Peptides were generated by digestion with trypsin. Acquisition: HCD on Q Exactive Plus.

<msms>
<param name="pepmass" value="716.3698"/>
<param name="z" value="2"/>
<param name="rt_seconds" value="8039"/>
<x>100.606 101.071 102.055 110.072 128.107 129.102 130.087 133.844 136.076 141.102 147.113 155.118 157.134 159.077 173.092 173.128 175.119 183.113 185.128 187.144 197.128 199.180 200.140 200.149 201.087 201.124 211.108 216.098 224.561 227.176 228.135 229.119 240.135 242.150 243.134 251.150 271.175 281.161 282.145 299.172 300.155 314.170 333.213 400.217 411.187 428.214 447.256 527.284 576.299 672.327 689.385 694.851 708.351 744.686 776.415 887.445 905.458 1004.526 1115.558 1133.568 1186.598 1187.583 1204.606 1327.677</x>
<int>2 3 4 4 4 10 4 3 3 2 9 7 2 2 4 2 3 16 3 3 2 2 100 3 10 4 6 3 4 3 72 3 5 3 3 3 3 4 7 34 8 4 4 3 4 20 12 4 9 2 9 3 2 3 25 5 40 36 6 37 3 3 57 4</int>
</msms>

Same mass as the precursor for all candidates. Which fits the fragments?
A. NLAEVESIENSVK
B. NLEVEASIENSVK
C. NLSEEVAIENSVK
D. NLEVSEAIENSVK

The peptide is NLAEVESIENSVK (A). A count of matched b and y ions gives 14 for A, 8 for B, 8 for C and 8 for D.

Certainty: 0.99
Assigned peaks:
mz,ion
102.055,imm E
129.102,y1-H2O
130.087,y1-NH3
147.113,y1
157.134,internal LA-CO
173.092,internal AE-CO
173.128,internal SI-CO
183.113,internal SI-H2O
185.128,internal LA
200.140,a2
201.087,internal AE
201.124,internal SI
211.108,b2-NH3
228.135,b2
229.119,internal EV
243.134,internal IE
271.175,a3
281.161,b3-H2O
282.145,b3-NH3
299.172,b3
300.155,internal AEV
314.170,internal LAE
333.213,y3
400.217,a4
411.187,b4-NH3
428.214,b4
447.256,y4
527.284,b5
576.299,y5
689.385,y6
776.415,y7
887.445,y8-H2O
905.458,y8
1004.526,y9
1115.558,y10-H2O
1133.568,y10
1186.598,y11-H2O
1187.583,y11-NH3
1204.606,y11